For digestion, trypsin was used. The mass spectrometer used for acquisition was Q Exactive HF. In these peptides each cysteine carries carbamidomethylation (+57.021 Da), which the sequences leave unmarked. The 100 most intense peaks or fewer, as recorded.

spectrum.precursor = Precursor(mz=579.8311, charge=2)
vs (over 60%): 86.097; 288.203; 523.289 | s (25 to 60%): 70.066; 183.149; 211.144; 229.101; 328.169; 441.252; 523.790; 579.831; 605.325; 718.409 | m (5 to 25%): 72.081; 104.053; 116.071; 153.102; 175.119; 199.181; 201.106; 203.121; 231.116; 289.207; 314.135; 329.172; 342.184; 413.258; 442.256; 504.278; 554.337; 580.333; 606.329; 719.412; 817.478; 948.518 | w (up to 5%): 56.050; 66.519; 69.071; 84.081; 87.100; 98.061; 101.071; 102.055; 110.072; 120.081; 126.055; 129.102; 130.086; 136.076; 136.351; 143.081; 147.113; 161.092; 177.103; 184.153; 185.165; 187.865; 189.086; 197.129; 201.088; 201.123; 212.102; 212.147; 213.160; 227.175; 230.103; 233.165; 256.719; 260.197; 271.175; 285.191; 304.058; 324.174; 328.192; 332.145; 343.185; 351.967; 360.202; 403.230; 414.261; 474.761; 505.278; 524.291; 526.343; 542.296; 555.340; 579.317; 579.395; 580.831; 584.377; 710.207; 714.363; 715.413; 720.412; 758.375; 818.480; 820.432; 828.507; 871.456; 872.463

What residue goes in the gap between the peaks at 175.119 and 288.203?
The difference is 113.084, which corresponds to leucine or isoleucine (L/I), residue mass 113.084.

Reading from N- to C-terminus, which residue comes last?
Arginine (R).

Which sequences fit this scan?
IPMVITTDLR
Match confidence: 0.99

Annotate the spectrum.
288.203,y2
86.097,immonium L/I
523.289,y9++
70.066,immonium P
229.101,internal PM
328.169,internal PMV
718.409,y6
211.144,b2
579.831,parent++
441.252,b4
605.325,y5
183.149,a2
523.790,y9++ M+1
201.106,internal PM-CO
580.333,parent++ M+1
817.478,y7
104.053,immonium M
413.258,a4
342.184,b3
719.412,y6 M+1
72.081,immonium V
504.278,y4
203.121,internal MV-CO
289.207,y2 M+1
606.329,y5 M+1
175.119,y1
948.518,y8
442.256,b4 M+1
554.337,b5
231.116,internal MV
329.172,internal PMV M+1
87.100,immonium L/I M+1
524.291,y9++ M+2
324.174,b3-H2O
185.165,internal VI-CO
818.480,y7 M+1
212.147,b2 M+1
526.343,a5
871.456,b8
414.261,a4 M+1
230.103,internal PM M+1
213.160,internal VI
580.831,parent++ M+2
555.340,b5 M+1
720.412,y6 M+2
271.175,y2-NH3
542.296,internal PMVIT
403.230,y3
343.185,b3 M+1
184.153,a2 M+1
474.761,y8++
505.278,y4 M+1
872.463,b8 M+1

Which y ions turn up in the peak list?
y1, y2, y3, y4, y5, y6, y7, y8 and y9.

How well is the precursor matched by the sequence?
Calc. m/z 579.8312, error -0.2 ppm.

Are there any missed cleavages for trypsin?
No missed cleavages.